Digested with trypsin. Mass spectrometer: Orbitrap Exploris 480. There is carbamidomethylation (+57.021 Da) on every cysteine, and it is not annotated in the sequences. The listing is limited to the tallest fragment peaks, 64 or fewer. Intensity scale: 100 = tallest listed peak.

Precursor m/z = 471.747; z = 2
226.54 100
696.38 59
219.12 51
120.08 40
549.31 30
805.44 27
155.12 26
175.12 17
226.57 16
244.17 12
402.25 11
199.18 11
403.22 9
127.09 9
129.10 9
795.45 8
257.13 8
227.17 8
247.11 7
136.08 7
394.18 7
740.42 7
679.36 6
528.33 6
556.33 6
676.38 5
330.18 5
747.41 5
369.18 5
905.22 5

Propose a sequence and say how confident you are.
M[Oxidation]VFFNLR
Confidence: confident, 99%

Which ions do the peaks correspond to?
ion	m/z
y1+	175.12
y3+	402.25
y4+	549.31
y5+	696.38
y6+	795.45
b2+	247.11
b3+	394.18
y5-NH3+	679.36
b3-CH4SO+	330.18
a2+	219.12
F immonium	120.08

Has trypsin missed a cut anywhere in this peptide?
No, none.

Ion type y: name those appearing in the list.
y1, y3, y4, y5 and y6.

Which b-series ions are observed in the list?
b2 and b3.

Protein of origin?
aspartate--tRNA ligase (DAEQUDRAFT_753457, A0A165UBJ7, Daedalea quercina), residues 22 to 28; the same sequence is also encoded elsewhere (other genes: 1).